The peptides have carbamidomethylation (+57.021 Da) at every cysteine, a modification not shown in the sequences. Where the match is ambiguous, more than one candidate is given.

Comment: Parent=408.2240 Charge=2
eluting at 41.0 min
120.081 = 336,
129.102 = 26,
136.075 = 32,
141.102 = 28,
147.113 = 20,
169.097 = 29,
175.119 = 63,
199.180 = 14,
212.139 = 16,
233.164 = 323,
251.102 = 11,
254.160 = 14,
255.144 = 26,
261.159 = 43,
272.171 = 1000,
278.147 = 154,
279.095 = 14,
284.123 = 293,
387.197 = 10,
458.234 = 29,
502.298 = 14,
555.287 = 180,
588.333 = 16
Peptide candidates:
- FLPADPR	confident
From protein: Glutathione S-transferase (AXG93_3846s1010, A0A176VKM0) | Protein positions: 138-144 | Observed mass: 814.433 Da | Residues the ladder does not order: F1-L2
Marked peaks:
175.119 y_1
272.171 y_2
387.197 y_3
458.234 y_4
555.287 y_5
278.147 y_5²⁺
261.159 b_2
254.160 y_2-H2O
255.144 y_2-NH3
233.164 a_2
141.102 internal PA-CO
169.097 internal PA
284.123 internal PAD
120.081 F immonium

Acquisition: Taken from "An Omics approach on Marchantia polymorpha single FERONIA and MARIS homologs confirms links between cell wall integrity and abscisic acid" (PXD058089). Source organism: Marchantia polymorpha. The sample: run type: fraction series; material: thallus with rhizoids; pooled conditions: Tak-1, Tak-2, Mpfer-1, Mpmri-1; extract: strong cation exchange fractionation; fraction: SCX fraction 7. Protease: trypsin. Run on Q Exactive Plus, fragmented with HCD.